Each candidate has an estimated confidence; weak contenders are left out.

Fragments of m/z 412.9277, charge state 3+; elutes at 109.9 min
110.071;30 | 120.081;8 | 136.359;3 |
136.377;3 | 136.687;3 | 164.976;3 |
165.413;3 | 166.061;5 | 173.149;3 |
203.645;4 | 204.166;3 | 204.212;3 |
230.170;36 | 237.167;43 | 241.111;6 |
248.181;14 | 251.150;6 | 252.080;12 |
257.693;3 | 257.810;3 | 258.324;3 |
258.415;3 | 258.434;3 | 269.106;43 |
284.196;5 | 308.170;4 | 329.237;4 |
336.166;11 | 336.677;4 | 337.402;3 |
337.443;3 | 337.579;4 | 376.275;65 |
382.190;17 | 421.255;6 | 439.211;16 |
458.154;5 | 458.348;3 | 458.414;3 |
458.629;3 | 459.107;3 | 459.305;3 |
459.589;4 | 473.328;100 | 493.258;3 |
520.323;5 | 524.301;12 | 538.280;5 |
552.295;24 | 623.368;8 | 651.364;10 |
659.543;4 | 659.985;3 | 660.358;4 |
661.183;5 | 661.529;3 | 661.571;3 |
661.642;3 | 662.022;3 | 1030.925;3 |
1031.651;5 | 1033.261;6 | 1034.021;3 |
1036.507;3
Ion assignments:
y1 376.28
y2 473.33
y2++ 237.17
b2 269.11
b3 382.19
b4 439.21
b5 552.30
b6 651.36
a2 241.11
a5 524.30
a6 623.37
int(HL) 251.15
int(LGL) 284.20
int(HLG) 308.17
int(HLGL) 421.26
imm(H) 110.07
cleaved tag 230.17
Rank 1: MHLGLVIPK(tmt) (0.99)
Precursor mass error: -1.1 ppm | Protein match: Aspartyl/asparaginyl beta-hydroxylase (Asph, Q8BSY0) | Position in protein: 672-680 | Observed mass: 1235.761 Da | Stretches of unproven order: M1-H2

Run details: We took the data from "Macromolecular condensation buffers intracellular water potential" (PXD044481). The specimen is from Mus musculus. Conditions of this sample: material: primary lung fibroblasts; tmt channels: control, hypoosmotic, hyperosmotic, low temperature, high temperature (duplicates) mixed in one run. The protein sample was treated with trypsin for digestion. The measurements used Q Exactive as the mass spectrometer and HCD for fragmentation.